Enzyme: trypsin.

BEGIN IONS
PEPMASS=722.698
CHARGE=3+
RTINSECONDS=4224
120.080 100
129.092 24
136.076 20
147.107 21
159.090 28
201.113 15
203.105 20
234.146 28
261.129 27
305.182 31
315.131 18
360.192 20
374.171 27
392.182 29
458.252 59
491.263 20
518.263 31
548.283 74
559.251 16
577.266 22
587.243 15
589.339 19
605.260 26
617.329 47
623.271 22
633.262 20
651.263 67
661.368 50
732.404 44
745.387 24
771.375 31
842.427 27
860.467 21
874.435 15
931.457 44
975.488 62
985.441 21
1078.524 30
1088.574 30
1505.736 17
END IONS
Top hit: PYVTGVQEGFLDQAIGWASK
Est. probability: 0.99
Alternative assignments: none close
Matched intensity: 61%
Measured neutral mass: 2165.072 Da
Cleavage: one end was not made by the enzyme
Residues the ladder does not order: P1-V3, T4-G5, S19-K20
Assigned peaks:
120.080  immonium F
136.076  immonium Y
159.090  immonium W
234.146  y2
305.182  y3
315.131  int. QEG
360.192  b3
491.263  y4
518.263  b5
548.283  y5
589.339  a6
617.329  b6
661.368  y6
732.404  y7
745.387  b7
860.467  y8
874.435  b8
931.457  b9
975.488  y9
1078.524  b10
1088.574  y10
1505.736  b14